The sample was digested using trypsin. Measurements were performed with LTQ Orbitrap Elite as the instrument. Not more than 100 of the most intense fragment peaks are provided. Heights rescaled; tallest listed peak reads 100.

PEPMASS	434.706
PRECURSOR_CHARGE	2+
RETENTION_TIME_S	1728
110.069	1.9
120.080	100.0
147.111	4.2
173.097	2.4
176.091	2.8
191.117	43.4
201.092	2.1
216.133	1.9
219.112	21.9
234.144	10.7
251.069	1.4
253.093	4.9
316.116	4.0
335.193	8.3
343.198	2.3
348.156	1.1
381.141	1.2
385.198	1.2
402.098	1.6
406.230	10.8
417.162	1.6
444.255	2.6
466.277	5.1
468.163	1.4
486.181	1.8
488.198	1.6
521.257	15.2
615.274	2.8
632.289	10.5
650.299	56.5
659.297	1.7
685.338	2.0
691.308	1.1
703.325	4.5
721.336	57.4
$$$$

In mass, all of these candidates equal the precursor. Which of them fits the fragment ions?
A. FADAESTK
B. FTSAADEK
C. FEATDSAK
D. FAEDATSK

D
b and y ions matched: 5 for A, 2 for B, 4 for C and 9 for D.

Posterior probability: 99%
Labelled peaks: 120.08 (imm. F) | 147.11 (y_1) | 191.12 (a_2) | 216.13 (y_2-H2O) | 219.11 (b_2) | 234.14 (y_2) | 316.12 (int. AED) | 335.19 (y_3) | 348.16 (b_3) | 406.23 (y_4) | 417.16 (int. EDAT) | 521.26 (y_5) | 632.29 (y_6-H2O) | 650.30 (y_6) | 703.33 (y_7-H2O) | 721.34 (y_7)